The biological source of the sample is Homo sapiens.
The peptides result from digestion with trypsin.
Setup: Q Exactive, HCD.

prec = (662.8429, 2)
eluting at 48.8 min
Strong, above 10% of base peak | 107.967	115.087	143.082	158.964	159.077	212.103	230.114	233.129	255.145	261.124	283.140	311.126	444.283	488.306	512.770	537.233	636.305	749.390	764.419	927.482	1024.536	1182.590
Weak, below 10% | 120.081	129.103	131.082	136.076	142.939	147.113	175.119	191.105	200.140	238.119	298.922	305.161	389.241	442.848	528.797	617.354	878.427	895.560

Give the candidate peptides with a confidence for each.
AASAPYFEVLEK, 0.99

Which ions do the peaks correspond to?
a2 (115.09), imm(F) (120.08), y1-H2O (129.10), AS-CO internal (131.08), imm(Y) (136.08), b2 (143.08), y1 (147.11), AS internal (159.08), b3-H2O (212.10), b3 (230.11), PY-CO internal (233.13), PY internal (261.12), b4-H2O (283.14), y3 (389.24), y4 (488.31), y8^2 (512.77), PYFE internal (537.23), y5 (617.35), PYFEV internal (636.31), PYFEVL internal (749.39), y6 (764.42), y7 (927.48), y8 (1024.54)